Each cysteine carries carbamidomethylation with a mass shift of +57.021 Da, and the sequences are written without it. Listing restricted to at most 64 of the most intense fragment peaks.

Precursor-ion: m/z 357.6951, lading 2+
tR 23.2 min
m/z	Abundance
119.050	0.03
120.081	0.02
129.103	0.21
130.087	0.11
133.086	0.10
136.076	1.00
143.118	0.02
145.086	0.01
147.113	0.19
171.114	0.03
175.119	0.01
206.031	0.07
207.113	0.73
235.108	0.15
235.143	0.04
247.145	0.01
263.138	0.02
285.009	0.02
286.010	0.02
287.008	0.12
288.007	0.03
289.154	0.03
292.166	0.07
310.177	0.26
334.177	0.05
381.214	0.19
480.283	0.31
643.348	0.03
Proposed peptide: AYVAYK
Reliability: 99%
Formula: C35H51N7O9; Mass error: +1.1 ppm; Backbone bonds with an ion: 5 of 5; Protein match: Sorting nexin-1 (SNX1, Q13596); Protein positions: 161-166
Fragment annotation:
imm Y 136.08
a2+ 207.11
y4+ 480.28
y2+ 310.18
y1-H2O+ 129.10
y1+ 147.11
y3+ 381.21
b2+ 235.11
y1-NH3+ 130.09
y2-H2O+ 292.17
b3+ 334.18
YV-CO internal 235.14
y5+ 643.35
VA internal 171.11
YV internal 263.14
VA-CO internal 143.12

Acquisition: Sample organism: Homo sapiens. Fragmentation type: HCD.